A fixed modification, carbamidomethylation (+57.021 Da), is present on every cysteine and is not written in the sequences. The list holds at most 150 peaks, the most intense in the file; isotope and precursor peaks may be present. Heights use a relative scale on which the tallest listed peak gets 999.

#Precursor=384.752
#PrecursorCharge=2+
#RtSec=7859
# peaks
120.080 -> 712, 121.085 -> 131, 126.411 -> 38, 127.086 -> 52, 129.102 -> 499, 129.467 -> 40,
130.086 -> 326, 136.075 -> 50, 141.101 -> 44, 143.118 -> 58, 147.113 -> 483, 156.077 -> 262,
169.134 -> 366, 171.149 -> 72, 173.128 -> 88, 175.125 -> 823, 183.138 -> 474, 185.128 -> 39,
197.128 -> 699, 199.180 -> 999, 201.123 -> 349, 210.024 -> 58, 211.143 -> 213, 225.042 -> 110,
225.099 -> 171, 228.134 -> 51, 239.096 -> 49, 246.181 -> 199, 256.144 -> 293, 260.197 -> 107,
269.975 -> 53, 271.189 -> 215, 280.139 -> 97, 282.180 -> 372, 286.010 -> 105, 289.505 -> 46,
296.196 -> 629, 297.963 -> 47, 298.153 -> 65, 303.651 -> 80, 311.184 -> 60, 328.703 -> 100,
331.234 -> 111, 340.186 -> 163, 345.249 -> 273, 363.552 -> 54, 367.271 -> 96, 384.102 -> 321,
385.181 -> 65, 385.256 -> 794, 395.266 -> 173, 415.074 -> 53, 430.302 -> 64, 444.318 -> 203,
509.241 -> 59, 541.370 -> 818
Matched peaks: 147.11 y1, 260.20 y2, 331.23 y3, 444.32 y4, 541.37 y5, 271.19 y5^2, 228.13 b2, 129.10 y1-18, 130.09 y1-17
Peptide call: INPLALK
Chance of being right: 0.98
Modified residues: none; Elemental formula: C36H65N9O9; Intensity explained: 22%; Backbone bonds with an ion: 5 of 6; Protein: Apolipoprotein B-100 (APOB, P04114); Species: Homo sapiens; Precursor neutral mass: 767.489 Da; Residues whose order the peaks leave open: I1-N2

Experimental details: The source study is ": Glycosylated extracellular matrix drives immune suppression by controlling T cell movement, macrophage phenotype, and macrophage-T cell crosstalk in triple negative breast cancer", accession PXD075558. In terms of species, the sample is from Homo sapiens. The peptides result from digestion with trypsin. Mass spectrometer: Q Exactive.